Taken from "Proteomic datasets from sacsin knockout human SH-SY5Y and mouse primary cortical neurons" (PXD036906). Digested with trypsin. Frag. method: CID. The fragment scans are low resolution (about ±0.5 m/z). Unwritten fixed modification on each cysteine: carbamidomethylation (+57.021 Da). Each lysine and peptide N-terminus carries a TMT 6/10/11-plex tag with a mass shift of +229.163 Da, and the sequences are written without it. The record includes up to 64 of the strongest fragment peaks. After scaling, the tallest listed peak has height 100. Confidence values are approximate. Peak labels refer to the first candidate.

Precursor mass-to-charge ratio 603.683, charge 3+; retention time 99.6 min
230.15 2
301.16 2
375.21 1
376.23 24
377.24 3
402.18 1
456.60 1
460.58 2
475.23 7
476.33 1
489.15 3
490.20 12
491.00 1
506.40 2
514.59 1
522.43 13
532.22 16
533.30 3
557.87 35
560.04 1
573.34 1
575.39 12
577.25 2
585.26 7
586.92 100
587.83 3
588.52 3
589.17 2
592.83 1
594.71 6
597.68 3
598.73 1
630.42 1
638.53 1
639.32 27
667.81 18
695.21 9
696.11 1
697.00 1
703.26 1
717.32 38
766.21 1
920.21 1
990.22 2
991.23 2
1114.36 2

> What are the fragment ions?
y1+ at 376.23; y2+ at 475.23; y3+ at 532.22; y4+ at 695.21; b7++ at 522.43; b8+ at 1114.36; b8++ at 557.87; b9++ at 639.32; b10++ at 667.81; b11++ at 717.32; precursor-H2O+++ at 597.68; y1+ M+1 at 377.24; y2+ M+1 at 476.33; y3+ M+1 at 533.30; y4+ M+1 at 696.11

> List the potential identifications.
LDNLLNMAYGVK
ID confidence: confident